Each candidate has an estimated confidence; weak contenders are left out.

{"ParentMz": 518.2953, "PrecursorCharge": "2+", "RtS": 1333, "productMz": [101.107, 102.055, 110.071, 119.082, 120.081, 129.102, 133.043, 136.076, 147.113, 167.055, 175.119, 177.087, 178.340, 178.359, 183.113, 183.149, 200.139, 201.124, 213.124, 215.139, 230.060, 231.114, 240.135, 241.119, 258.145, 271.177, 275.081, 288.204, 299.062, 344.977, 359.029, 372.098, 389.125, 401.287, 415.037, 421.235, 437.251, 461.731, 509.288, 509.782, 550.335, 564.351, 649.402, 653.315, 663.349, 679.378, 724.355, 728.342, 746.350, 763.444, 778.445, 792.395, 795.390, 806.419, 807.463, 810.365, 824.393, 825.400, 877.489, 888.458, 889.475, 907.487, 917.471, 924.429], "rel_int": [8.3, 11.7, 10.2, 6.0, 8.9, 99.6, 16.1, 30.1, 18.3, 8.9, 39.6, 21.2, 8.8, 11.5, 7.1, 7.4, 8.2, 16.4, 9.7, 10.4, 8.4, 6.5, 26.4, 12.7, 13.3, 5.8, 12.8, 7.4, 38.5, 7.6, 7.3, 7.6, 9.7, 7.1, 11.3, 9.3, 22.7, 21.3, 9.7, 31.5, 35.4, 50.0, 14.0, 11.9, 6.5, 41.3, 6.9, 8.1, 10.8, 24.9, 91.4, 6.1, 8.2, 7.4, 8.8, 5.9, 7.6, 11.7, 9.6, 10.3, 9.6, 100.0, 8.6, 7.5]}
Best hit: KEVDYLLR - tentative; else KEVDYLIR - tentative
Leucine and isoleucine cannot be told apart here.
Matched peaks (first sequence):
* 101.107 = a1
* 102.055 = E immonium
* 136.076 = Y immonium
* 175.119 = y1
* 240.135 = b2-H2O
* 241.119 = b2-NH3
* 258.145 = b2
* 271.177 = y2-NH3
* 288.204 = y2
* 401.287 = y3
* 509.288 = p-H2O++
* 509.782 = p-NH3++
* 564.351 = y4
* 679.378 = y5
* 778.445 = y6
* 889.475 = y7-H2O
* 907.487 = y7

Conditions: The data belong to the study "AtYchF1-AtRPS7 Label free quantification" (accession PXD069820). Sample from Arabidopsis thaliana. Conditions of this sample: material: whole seedlings; time: 11 days old. Proteins were proteolysed with trypsin. Mass spectrometer Orbitrap Fusion Lumos, fragmentation HCD.